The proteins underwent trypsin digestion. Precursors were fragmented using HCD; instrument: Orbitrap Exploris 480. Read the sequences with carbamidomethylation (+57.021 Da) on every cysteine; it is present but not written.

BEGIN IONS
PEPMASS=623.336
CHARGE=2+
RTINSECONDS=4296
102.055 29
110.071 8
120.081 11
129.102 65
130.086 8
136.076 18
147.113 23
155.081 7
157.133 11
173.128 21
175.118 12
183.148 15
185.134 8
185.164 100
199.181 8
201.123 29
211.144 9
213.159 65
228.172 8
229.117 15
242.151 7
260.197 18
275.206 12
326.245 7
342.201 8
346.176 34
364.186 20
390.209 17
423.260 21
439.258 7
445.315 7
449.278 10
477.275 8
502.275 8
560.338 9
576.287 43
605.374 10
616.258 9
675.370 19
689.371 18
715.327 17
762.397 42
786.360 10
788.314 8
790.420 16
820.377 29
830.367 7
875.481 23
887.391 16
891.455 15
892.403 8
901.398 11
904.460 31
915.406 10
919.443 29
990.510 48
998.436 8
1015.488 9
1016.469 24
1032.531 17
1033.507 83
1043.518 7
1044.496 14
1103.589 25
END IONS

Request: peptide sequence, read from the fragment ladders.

Charge 2+ and m/z 623.336 put the neutral mass of the precursor at 1244.657 Da.

The y-ion series, read from the C-terminus, with a start of 19.018 (water plus a proton):
y1 175.118: +156.100 = R
y3 390.209: +215.091 = perhaps N + T, or Q + S (order unknown)
y4 576.287: +186.078 = W
y5 689.371: +113.084 = L/I
y6 790.420: +101.049 = T
y7 904.460: +114.040 = N
y8 1033.507: +129.047 = E
From the last y ion up to MH+: 212.16 = perhaps L/I + V (order unknown)

Series: b; read from: N-terminus; start: a proton (1.007):
b2 213.159: +212.152 = perhaps L/I + V (order unknown)
b3 342.201: +129.042 = E

Sequence with mass gaps: <gap 212.152>ENTLW<gap 215.091>R. I and L are not distinguished.

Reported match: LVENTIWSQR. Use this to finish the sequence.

The gap of 212.152 is LV, calculated 212.152.
The gap of 215.091 is SQ, calculated 215.091.
The peptide's calculated mass is 1244.651 Da.

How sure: 99%
Peaks accounted for:
185.16,a2
1033.51,y8
213.16,b2
576.29,y4
904.46,y7
102.06,imm E
1016.47,y8-NH3
689.37,y5
390.21,y3
790.42,y6
175.12,y1
1015.49,y8-H2O
342.20,b3